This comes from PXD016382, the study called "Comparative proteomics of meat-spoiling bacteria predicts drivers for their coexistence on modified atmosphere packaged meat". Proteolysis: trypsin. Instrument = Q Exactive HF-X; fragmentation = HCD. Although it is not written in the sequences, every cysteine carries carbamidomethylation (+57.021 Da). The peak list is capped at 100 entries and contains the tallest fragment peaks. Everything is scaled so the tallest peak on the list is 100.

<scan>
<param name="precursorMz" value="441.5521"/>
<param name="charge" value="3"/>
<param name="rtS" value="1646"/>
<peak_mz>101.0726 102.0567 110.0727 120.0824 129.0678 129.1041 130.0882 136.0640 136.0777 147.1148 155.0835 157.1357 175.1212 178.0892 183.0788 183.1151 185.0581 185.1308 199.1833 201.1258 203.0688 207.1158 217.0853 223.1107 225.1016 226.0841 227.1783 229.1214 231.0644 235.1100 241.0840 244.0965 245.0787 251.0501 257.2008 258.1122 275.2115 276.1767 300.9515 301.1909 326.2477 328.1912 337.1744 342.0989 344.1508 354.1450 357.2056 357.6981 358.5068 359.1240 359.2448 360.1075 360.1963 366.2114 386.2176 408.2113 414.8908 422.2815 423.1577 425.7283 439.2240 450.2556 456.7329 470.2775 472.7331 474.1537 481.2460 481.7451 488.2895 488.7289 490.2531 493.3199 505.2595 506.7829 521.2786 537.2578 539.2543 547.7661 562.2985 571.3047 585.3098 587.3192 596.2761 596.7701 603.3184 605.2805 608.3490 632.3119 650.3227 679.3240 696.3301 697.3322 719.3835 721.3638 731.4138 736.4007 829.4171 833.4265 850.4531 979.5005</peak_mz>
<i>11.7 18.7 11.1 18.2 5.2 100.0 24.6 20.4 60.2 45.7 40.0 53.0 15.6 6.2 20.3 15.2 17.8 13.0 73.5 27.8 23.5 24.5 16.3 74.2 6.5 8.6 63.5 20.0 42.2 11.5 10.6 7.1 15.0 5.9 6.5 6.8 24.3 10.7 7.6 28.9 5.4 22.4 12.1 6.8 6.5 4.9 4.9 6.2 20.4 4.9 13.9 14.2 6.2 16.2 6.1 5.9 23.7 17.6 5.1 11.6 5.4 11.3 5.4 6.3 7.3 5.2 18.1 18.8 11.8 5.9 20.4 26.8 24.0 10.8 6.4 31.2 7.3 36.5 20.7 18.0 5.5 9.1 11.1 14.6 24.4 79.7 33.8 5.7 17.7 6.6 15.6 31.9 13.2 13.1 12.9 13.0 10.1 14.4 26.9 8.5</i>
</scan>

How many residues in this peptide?
A total of 11 residues.

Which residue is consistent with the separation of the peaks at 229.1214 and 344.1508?
The residue matching the gap of 115.0294 is aspartate (D), residue mass 115.0269.

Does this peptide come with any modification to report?
The answer is no.

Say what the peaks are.
y1-H2O = 129.1041; y10++ = 605.2805; y1 = 147.1148; y9++ = 547.7661; y5 = 608.3490; a2 = 201.1258; y7 = 850.4531; y4 = 493.3199; y1-NH3 = 130.0882; y2 = 275.2115; y8++ = 490.2531; b2 = 229.1214; y8-H2O++ isotope = 481.7451; immonium E = 102.0567; immonium F = 120.0824; y8-H2O++ = 481.2460; y3 = 422.2815; y10-NH3++ = 596.7701; y7-NH3 = 833.4265; internal DDE = 360.1075; y6-NH3 = 719.3835; immonium Q = 101.0726; y7++ = 425.7283; y10-H2O++ = 596.2761; y8 = 979.5005; y9-NH3++ = 539.2543; internal DDE-H2O = 342.0989; b3 = 344.1508; y2-H2O = 257.2008; y6-NH3++ = 360.1963; internal DDEN = 474.1537; internal DEN = 359.1240

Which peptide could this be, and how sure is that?
IDDENQDAFKK - confident, 99%

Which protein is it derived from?
tRNA uridine(34) hydroxylase (trhO, A0AAW9K540, Carnobacterium maltaromaticum), residues 77 to 87.

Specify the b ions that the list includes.
b2 and b3.